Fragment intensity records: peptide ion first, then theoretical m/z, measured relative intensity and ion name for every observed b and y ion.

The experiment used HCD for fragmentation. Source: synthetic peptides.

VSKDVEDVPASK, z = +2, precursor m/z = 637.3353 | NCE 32
147.113	19	y1
187.108	9	b2
234.145	27	y2
315.203	3	b3
402.235	100	y4
430.230	23	b4
501.303	31	y5
529.298	10	b5
544.285	43	y10²⁺
587.801	41	y11²⁺
616.330	16	y6
658.341	3	b6
745.373	29	y7
773.368	17	b7
844.441	27	y8
872.436	14	b8
959.468	64	y9
1087.563	9	y10
1174.595	3	y11

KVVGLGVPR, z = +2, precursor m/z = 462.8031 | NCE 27
175.119	2	y1
228.171	19	b2
271.176	1	y5²⁺
272.172	8	y2
299.687	1	y6²⁺
327.239	11	b3
349.221	2	y7²⁺
371.240	2	y3
384.261	2	b4
398.756	1	y8²⁺
428.262	26	y4
497.345	7	b5
541.346	8	y5
554.366	1	b6
598.367	48	y6
653.434	3	b7
697.436	100	y7
750.487	1	b8
796.504	33	y8

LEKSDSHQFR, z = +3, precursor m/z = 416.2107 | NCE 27
175.119	6	y1
243.134	18	b2
294.156	11	y4²⁺
322.187	12	y2
337.672	42	y5²⁺
371.229	1	b3
395.186	5	y6²⁺
438.702	36	y7²⁺
450.246	31	y3
458.261	1	b4
463.222	1	b8²⁺
502.749	100	y8²⁺
567.270	47	y9²⁺
573.288	10	b5
587.305	9	y4
660.320	2	b6
674.337	13	y5
789.364	10	y6
797.379	1	b7
876.396	30	y7

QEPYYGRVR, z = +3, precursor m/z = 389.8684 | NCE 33
175.119	15	y1
258.108	6	b2
325.690	18	y5²⁺
407.222	35	y6²⁺
455.748	100	y7²⁺
487.310	2	y4
497.243	4	b8²⁺
650.373	5	y5
813.437	3	y6